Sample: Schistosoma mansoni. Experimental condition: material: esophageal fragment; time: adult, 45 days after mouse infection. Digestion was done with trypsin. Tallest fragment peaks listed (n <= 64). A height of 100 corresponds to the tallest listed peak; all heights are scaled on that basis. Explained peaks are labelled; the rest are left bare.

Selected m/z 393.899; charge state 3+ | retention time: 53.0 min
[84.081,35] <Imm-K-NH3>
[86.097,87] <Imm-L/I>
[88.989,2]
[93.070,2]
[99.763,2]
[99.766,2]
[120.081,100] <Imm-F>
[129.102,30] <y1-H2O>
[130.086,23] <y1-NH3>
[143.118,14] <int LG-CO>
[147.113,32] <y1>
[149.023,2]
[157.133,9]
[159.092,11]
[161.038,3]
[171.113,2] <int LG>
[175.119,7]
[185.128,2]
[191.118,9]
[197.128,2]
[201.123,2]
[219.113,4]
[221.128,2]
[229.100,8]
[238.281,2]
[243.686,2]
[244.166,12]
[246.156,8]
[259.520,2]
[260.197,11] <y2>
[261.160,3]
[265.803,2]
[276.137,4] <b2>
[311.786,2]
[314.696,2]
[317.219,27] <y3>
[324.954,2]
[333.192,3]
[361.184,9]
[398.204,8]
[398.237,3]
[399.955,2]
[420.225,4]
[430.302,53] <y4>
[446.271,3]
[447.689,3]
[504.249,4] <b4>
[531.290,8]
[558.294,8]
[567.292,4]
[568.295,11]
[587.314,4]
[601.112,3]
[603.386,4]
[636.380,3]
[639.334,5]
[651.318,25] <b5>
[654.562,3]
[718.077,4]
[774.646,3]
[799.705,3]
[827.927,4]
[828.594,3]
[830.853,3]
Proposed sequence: M[Oxidation]KLDFVLGLK
Probability: 99%
Modified residues: oxidation on M1; Formula: C55H94N12O14S; Monoisotopic mass: 1178.6733 Da; Bond coverage: 7 of 9; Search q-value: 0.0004; Protein's organism: Schistosoma mansoni; Residues whose order the peaks leave open: M1-K2, L3-D4